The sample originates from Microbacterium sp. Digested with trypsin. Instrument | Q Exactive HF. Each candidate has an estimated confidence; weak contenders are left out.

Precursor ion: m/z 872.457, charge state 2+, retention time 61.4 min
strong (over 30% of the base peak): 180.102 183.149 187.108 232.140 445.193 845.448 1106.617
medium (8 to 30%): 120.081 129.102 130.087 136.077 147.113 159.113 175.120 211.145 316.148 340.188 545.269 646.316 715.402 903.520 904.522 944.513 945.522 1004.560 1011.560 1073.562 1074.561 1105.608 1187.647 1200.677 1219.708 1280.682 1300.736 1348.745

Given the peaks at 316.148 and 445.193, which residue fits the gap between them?
Between the peaks lies a gap of 129.045, matching glutamate (E), for which the residue mass is 129.043.

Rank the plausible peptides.
1. SVEELLEVAKTPTDGR, firm

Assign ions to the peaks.
- 159.113: a2
- 175.120: y1
- 187.108: b2
- 232.140: y2
- 316.148: b3
- 445.193: b4
- 545.269: y5
- 646.316: y6
- 845.448: y8
- 944.513: y9
- 945.522: y9 isotope
- 1073.562: y10
- 1074.561: y10 isotope

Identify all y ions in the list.
y1, y2, y5, y6, y8, y9 and y10.

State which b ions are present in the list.
b2, b3 and b4.